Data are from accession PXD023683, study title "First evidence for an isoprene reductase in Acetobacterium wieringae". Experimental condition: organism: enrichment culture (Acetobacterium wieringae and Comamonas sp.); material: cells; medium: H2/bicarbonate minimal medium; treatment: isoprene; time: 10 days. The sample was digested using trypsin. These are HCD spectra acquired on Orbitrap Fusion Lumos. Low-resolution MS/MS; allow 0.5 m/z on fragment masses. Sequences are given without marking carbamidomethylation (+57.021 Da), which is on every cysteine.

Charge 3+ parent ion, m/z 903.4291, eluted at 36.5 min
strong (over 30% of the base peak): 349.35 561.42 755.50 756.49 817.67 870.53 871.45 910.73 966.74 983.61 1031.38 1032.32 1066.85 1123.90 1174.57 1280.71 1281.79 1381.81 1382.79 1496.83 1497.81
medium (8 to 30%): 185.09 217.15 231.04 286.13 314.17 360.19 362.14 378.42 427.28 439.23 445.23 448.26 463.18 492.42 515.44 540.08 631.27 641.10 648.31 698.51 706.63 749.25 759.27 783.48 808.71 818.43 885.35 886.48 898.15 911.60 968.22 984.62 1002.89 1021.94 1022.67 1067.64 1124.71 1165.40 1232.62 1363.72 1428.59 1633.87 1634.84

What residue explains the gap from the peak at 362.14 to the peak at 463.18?
The gap equals 101.04 and corresponds to threonine (T), which has a residue mass of 101.05.

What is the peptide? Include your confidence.
DDMTNAGAIWHDTPSIIDGHIVSSR
Confidence in the match: 99%
Next best: none

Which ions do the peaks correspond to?
349.35 = y3; 448.26 = y4; 561.42 = y5; 698.51 = y6; 755.50 = y7; 378.42 = y7^2; 870.53 = y8; 983.61 = y9; 492.42 = y9^2; 1280.71 = y12; 641.10 = y12^2; 1381.81 = y13; 1496.83 = y14; 749.25 = y14^2; 1633.87 = y15; 817.67 = y15^2; 910.73 = y16^2; 1002.89 = y18^2; 1031.38 = y19^2; 1066.85 = y20^2; 1123.90 = y21^2; 1174.57 = y22^2; 783.48 = y22^3; 231.04 = b2; 362.14 = b3; 463.18 = b4; 648.31 = b6; 1428.59 = b13; 808.71 = y15-H2O^2; 1165.40 = y22-H2O^2; 445.23 = b4-H2O; 631.27 = b6-NH3; 759.27 = b8-NH3; 756.49 = y7 13C; 871.45 = y8 13C; 984.62 = y9 13C; 1281.79 = y12 13C; 1382.79 = y13 13C; 1497.81 = y14 13C; 1634.84 = y15 13C

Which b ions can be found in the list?
b2, b3, b4, b6 and b13.